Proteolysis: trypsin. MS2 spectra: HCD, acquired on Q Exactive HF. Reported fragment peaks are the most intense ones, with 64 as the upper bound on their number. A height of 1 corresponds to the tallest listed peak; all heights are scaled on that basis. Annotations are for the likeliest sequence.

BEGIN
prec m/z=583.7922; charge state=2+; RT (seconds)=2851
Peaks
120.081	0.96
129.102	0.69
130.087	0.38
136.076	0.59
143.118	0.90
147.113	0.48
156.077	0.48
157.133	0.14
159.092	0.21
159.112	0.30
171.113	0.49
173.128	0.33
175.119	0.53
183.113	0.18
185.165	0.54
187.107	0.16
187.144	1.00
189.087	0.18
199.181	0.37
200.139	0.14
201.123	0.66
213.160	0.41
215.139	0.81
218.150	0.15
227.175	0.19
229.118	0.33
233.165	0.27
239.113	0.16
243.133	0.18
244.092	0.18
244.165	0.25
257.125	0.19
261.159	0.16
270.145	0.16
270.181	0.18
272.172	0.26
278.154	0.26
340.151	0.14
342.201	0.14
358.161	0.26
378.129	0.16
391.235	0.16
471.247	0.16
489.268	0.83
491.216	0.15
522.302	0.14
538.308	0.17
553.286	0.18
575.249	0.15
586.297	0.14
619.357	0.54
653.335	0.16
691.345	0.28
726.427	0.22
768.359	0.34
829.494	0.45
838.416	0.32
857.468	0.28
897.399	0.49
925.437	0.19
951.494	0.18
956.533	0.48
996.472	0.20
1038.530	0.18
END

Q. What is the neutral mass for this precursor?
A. Multiplying (m/z − 1.00728) by 2 gives a neutral mass of 1165.570 Da.

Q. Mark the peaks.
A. 120.081: Imm-F | 129.102: y1-H2O | 130.087: y1-NH3 | 143.118: a2 | 147.113: y1 | 171.113: b2 | 270.181: b3 | 278.154: y2 | 342.201: int. LVE | 378.129: int. DDF | 391.235: y3 | 491.216: int. DDFL | 538.308: y4 | 653.335: y5 | 768.359: y6 | 897.399: y7 | 996.472: y8

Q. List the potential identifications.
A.
#1 GLVEDDFLMK, 0.99

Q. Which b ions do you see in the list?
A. b2 and b3.